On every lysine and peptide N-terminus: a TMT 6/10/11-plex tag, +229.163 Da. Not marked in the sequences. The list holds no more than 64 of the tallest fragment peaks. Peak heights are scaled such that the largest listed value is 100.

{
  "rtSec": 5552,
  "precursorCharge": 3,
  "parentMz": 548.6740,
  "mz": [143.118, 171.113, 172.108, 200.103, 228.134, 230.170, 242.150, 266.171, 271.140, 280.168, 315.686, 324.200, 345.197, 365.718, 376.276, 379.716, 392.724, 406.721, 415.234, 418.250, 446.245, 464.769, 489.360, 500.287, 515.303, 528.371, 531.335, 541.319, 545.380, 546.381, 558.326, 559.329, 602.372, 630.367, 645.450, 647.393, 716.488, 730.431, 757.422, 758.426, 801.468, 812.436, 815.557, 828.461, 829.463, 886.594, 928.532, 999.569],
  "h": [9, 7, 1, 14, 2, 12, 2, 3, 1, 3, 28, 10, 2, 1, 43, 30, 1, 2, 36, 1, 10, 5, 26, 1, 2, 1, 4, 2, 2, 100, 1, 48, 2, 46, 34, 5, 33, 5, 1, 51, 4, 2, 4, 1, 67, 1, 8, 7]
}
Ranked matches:
1) DTIAQAVAVGLK 99%
Theoretical neutral mass: 1643.0024 Da | Precursor error: -1.3 ppm | Cleavages seen: 11 of 11 | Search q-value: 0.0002 | Measured neutral mass: 1643.000 Da | Residues the ladder does not order: none
Peak labels: y(1) 376.276 | y(2) 489.360 | y(3) 546.381 | y(4) 645.450 | y(5) 716.488 | y(6) 815.557 | y(7) 886.594 | b(1) 345.197 | b(2) 446.245 | b(3) 559.329 | b(4) 630.367 | b(5) 758.426 | b(6) 829.463 | b(7) 928.532 | b(8) 999.569 | y(3)-H2O 528.371 | b(3)-H2O 541.319 | b(6)-NH3 812.436 | a(2) 418.250 | a(3) 531.335 | a(4) 602.372 | a(5) 730.431 | a(6) 801.468 | internal-AV-CO 143.118 | internal-AV 171.113 | internal-AQ-CO 172.108 | internal-AQ 200.103 | internal-AVG 228.134 | internal-AVA 242.150 | internal-AQA 271.140 | intact tag 230.170

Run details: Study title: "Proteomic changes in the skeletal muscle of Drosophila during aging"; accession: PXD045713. This sample is of Drosophila melanogaster origin. Sample conditions: run type: fraction series; strain: w1118; material: thorax (skeletal muscle), male; mixed conditions: age 1 week and 8 weeks; fraction: 1. The proteins were cleaved with trypsin. Spectra from Orbitrap Fusion, fragmentation method HCD.